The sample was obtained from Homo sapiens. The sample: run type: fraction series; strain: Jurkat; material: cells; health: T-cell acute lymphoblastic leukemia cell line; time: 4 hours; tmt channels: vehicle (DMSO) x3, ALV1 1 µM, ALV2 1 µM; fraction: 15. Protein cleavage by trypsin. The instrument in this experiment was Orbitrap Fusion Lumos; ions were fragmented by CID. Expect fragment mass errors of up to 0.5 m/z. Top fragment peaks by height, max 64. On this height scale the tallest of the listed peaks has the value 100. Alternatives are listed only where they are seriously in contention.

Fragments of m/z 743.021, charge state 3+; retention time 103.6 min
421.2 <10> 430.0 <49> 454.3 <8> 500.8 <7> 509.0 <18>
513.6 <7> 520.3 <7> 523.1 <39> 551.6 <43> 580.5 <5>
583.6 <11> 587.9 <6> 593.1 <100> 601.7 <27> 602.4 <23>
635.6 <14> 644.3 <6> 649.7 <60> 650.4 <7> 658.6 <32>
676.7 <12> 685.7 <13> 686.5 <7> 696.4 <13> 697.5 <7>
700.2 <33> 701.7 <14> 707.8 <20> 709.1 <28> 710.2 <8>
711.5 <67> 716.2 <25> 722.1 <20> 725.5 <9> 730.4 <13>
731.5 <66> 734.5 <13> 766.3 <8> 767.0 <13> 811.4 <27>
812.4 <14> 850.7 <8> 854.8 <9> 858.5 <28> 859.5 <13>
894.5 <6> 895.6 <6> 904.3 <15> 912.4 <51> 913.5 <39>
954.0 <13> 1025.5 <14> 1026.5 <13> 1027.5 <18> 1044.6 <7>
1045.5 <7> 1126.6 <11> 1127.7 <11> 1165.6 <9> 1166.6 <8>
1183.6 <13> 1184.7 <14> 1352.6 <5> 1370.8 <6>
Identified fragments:
mz,ion
430.0,b(5)++
454.3,b(2)+
513.6,y(8)++
523.1,b(6)++
551.6,b(7)++
649.7,b(9)-H2O++
658.6,b(9)++
685.7,y(11)++
696.4,y(5)+
697.5,y(5)+ M+1
700.2,b(10)-H2O++
709.1,b(10)++
730.4,b(4)+
766.3,b(11)++
811.4,y(6)+
812.4,y(6)+ M+1
858.5,b(5)+
859.5,b(5)+ M+1
894.5,y(7)-H2O+
912.4,y(7)+
1025.5,y(8)+
1044.6,b(6)+
1126.6,y(9)+
1183.6,y(10)+
1184.7,b(8)-H2O+
1352.6,y(11)-NH3+
Peptide call: (+229.16)-SHFEQWGTLTDC(+57.02)VVM(+31.99)R - 85%
Formula: C93[13C]4H148N25[15N]O30S2; Theoretical neutral mass: 2226.0401 Da; Explained intensity: 45%; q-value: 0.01; Observed mass: 2226.041 Da; Order not fixed by the main ion series: S1-H2, F3-E4, C12-R16